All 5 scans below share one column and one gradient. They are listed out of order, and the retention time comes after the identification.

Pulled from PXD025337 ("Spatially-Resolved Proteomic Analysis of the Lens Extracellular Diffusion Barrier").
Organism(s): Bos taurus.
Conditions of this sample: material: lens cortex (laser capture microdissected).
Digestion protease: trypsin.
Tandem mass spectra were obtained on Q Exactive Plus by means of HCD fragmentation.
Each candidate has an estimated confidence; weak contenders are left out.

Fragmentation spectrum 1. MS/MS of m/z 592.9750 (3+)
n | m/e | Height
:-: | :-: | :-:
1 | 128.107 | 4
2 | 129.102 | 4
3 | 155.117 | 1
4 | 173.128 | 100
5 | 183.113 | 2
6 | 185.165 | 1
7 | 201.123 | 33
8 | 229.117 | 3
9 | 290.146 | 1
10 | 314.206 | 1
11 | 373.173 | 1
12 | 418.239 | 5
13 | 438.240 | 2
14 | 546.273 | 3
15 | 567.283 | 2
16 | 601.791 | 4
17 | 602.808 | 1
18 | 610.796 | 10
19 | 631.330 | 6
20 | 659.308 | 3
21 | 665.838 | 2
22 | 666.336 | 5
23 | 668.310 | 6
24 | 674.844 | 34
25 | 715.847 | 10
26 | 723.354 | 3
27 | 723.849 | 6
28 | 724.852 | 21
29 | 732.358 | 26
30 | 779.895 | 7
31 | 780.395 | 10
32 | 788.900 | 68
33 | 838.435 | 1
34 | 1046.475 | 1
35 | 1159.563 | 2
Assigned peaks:
mz,ion
418.239,y3
438.240,y7^2
546.273,y9^2
631.330,y11^2
674.844,y12^2
732.358,y13^2
788.900,y14^2
838.435,y15^2
201.123,b2
314.206,b3
129.102,y1-18
665.838,y12-18^2
666.336,y12-17^2
723.354,y13-18^2
723.849,y13-17^2
779.895,y14-18^2
780.395,y14-17^2
183.113,b2-18
173.128,a2
229.117,LD internal
373.173,LDSG internal
Plausible peptides:
1. TVLDSGISEVRSDRDK [very high]
Recorded at 30.8 min

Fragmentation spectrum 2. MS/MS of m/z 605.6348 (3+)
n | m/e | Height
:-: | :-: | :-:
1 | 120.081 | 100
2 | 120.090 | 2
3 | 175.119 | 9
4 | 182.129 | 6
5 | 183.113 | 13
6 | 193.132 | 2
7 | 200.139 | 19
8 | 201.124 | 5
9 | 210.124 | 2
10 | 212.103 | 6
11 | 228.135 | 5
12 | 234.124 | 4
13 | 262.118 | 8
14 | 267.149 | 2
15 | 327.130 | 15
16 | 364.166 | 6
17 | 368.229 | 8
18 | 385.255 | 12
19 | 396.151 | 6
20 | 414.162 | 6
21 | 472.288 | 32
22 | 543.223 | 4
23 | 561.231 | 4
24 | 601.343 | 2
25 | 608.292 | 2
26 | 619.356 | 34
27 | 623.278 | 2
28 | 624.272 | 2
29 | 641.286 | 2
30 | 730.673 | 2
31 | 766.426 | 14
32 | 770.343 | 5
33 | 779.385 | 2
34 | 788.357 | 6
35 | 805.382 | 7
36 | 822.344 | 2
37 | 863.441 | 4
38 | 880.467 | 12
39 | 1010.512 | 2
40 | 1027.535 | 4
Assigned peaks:
mz,ion
175.119,y1
385.255,y3
193.132,y3^2
472.288,y4
619.356,y5
766.426,y6
880.467,y7
1027.535,y8
228.135,b2
641.286,b6
788.357,b7
368.229,y3-17
601.343,y5-18
863.441,y7-17
1010.512,y8-17
210.124,b2-18
623.278,b6-18
770.343,b7-18
200.139,a2
212.103,PN internal
234.124,FN-28 internal
262.118,FN internal
327.130,PND internal
414.162,PNDS internal
561.231,PNDSF internal
120.081,Imm-F
Plausible peptides:
1. QVPNDSFFNFFSPLR [very high]
Recorded at 64.9 min

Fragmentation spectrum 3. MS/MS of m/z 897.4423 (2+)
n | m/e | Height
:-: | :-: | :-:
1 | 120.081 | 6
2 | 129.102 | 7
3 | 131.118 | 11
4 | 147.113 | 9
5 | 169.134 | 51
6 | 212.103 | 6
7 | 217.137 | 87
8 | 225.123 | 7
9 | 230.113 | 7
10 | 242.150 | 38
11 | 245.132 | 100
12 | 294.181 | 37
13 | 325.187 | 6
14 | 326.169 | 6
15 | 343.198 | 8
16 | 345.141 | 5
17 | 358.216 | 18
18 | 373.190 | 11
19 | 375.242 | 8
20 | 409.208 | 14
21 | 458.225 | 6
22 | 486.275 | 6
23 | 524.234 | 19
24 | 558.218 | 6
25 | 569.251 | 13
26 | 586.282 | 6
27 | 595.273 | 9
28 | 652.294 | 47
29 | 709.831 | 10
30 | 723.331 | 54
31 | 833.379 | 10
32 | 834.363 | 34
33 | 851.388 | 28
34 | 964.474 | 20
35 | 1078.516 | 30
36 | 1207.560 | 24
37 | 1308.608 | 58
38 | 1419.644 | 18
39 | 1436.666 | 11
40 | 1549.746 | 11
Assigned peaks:
mz,ion
147.113,y1
294.181,y2
409.208,y3
524.234,y4
595.273,y5
652.294,y6
723.331,y7
851.388,y8
964.474,y9
1078.516,y10
1207.560,y11
1308.608,y12
1436.666,y13
1549.746,y14
245.132,b2
358.216,b3
486.275,b4
129.102,y1-18
833.379,y8-18
834.363,y8-17
1419.644,y13-17
709.831,y13-18^2
217.137,a2
212.103,QT-18 internal
230.113,QT internal
242.150,LQ internal
325.187,LQT-18 internal
343.198,LQT internal
345.141,TEN internal
373.190,MLQ internal
458.225,TENI internal
120.081,Imm-F
Plausible peptides:
1. LMLQTENIQAGADDFK [very high]
Recorded at 42.0 min

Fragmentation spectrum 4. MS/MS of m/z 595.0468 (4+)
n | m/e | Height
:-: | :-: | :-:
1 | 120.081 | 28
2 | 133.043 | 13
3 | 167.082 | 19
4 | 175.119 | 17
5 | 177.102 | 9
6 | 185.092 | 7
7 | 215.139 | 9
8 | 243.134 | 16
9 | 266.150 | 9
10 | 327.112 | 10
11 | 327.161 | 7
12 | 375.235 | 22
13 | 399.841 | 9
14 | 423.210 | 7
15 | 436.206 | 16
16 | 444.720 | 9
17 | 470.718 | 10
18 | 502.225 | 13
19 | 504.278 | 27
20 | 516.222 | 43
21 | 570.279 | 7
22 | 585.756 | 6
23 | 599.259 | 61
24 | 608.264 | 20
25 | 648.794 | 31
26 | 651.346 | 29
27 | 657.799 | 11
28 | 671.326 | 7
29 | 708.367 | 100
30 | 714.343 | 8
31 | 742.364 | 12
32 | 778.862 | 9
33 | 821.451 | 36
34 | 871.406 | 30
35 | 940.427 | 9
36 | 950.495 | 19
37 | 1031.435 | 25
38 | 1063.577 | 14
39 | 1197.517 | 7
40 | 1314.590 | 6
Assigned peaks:
mz,ion
175.119,y1
375.235,y3
504.278,y4
651.346,y5
708.367,y6
821.451,y7
950.495,y8
1063.577,y9
423.210,b3
570.279,b4
671.326,b5
742.364,b6
871.406,b7
436.206,b7^2
1031.435,b8
516.222,b8^2
608.264,b10^2
1314.590,b11
657.799,b11^2
714.343,b12^2
778.862,b13^2
327.161,b5-18^2
1197.517,b10-18
599.259,b10-18^2
648.794,b11-18^2
167.082,PS-18 internal
185.092,PS internal
215.139,LE-28 internal
243.134,LE internal
120.081,Imm-F
133.043,Imm-C(cam)
Plausible peptides:
1. RHEFTAEC[Carbamidomethyl]PSVLELGFETVR [very high]
Recorded at 49.5 min

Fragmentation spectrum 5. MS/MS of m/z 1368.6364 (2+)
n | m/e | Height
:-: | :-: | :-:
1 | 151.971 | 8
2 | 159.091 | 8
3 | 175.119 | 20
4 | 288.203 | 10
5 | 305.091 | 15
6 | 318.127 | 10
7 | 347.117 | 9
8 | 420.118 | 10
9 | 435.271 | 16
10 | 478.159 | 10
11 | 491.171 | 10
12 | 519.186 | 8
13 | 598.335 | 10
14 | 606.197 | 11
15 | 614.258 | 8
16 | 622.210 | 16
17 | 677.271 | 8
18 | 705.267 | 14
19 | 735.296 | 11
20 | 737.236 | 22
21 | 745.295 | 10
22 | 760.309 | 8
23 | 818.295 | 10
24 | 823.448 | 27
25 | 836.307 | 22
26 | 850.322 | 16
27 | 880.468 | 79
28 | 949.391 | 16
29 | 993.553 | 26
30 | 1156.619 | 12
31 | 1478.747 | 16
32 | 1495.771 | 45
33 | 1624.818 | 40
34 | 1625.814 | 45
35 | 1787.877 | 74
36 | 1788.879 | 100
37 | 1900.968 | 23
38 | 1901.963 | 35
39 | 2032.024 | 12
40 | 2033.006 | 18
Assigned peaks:
mz,ion
175.119,y1
288.203,y2
435.271,y3
598.335,y4
823.448,y6
880.468,y7
993.553,y8
1156.619,y9
1495.771,y12
1624.818,y13
1787.877,y14
1900.968,y15
519.186,b5
705.267,b6
836.307,b7
949.391,b8
1478.747,y12-17
818.295,b7-18
677.271,a6
305.091,SGC[Carbamidomethyl] internal
318.127,WM internal
347.117,C[Carbamidomethyl]W internal
420.118,DSGC[Carbamidomethyl] internal
478.159,C[Carbamidomethyl]WM internal
491.171,SGC[Carbamidomethyl]W internal
159.091,Imm-W
1625.814,y13 iso1
1788.879,y14 iso1
1901.963,y15 iso1
Plausible peptides:
1. VDSGC[Carbamidomethyl]WMIYEQPNYLGPQYFLR [very high]
Recorded at 59.0 min